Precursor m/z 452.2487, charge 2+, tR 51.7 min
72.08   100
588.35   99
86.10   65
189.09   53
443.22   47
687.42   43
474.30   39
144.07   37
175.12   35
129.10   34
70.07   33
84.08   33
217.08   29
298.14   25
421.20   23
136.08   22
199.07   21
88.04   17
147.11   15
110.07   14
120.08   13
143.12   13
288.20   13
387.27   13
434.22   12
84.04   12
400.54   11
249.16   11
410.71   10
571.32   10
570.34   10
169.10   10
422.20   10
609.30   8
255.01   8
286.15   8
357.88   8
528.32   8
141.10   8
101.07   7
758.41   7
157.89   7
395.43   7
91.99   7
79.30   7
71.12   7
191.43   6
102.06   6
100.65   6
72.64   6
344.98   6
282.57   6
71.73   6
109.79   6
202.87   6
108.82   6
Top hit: DTVNSVLR
Est. probability: 99%
Competing matches: none close
Mods: none
Molecular formula: C37H66N12O14
Theoretical neutral mass: 902.4821 Da
Error: +0.8 ppm
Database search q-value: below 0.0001
Protein's organism: Bacillus atrophaeus
Explained peaks: 72.08 immonium V | 86.10 immonium L/I | 88.04 a1 | 175.12 y1 | 189.09 a2 | 199.07 b2-H2O | 217.08 b2 | 288.20 y2 | 298.14 b3-H2O | 387.27 y3 | 474.30 y4 | 570.34 y5-H2O | 571.32 y5-NH3 | 588.35 y5 | 687.42 y6

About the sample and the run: Source organism: Bacillus atrophaeus ATCC 9372. Recorded for this sample: strain: ATCC 9372; material: spores; extract: SDS-PAGE single band, trypsin digest. Digestion protease: trypsin. Measured on Q Exactive HF.